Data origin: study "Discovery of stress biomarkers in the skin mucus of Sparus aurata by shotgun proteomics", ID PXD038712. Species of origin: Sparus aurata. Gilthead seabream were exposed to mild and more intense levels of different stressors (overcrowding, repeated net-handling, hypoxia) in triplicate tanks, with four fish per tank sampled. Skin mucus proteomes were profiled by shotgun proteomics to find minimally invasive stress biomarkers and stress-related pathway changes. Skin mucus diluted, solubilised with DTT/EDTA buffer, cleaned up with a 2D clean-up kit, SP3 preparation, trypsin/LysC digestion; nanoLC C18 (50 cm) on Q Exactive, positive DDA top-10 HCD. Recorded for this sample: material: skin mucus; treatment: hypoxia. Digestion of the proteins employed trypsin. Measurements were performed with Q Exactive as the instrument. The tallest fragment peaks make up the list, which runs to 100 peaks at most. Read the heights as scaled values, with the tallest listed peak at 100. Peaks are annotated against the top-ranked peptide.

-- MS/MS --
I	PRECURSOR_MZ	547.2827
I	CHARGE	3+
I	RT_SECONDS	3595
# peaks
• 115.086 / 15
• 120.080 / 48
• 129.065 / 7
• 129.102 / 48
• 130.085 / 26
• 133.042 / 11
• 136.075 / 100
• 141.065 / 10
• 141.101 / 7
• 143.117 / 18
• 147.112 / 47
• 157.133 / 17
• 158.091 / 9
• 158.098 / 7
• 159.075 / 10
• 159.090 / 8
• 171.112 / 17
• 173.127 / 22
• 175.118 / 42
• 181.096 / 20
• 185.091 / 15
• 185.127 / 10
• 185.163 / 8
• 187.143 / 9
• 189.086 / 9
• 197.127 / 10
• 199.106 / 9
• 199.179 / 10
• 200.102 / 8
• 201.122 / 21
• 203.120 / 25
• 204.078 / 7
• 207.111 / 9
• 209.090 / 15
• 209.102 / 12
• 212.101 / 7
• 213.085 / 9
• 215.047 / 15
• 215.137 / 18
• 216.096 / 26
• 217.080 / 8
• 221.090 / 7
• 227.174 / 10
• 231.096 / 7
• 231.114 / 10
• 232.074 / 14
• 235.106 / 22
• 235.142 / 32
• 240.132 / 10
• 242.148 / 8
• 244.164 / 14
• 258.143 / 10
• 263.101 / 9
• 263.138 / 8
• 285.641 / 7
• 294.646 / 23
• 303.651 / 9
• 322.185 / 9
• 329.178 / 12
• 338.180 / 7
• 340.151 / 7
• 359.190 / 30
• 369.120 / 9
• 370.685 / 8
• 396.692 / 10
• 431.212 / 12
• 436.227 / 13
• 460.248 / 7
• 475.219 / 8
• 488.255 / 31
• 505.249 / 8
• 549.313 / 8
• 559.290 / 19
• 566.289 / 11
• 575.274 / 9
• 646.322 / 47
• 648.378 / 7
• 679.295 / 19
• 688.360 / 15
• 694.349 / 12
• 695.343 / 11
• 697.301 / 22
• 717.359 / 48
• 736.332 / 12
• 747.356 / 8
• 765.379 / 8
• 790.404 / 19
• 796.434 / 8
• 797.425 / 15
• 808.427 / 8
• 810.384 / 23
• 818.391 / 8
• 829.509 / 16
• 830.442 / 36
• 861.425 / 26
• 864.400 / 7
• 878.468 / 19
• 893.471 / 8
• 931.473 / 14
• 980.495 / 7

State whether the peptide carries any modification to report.
Yes, list carbamidomethylation on C5.

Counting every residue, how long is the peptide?
The peptide is 15 residues long.

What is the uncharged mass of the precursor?
1638.826 Da. Working: subtract the proton mass 1.00728 from the m/z, then multiply by 3.

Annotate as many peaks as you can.
175.12 -> y(1) +R, 488.26 -> y(4) +GQQ, 559.29 -> y(5) +A, 646.32 -> y(6) +S, 717.36 -> y(7) +A, 830.44 -> y(8) +L, 209.10 -> b(2) +HA, 322.19 -> b(3) +L, 436.23 -> b(4) +N, 697.30 -> b(6) +C(cam)T, 810.38 -> b(7) +I, 158.09 -> y(1)-NH3, 679.30 -> b(6)-H2O, 340.15 -> b(6)-H2O 2+, 396.69 -> b(7)-H2O 2+, 216.10 -> internal SAG, 133.04 -> Imm-C(cam)

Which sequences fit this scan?
HALNC(cam)TILASAGQQR
Confidence in the match: 99%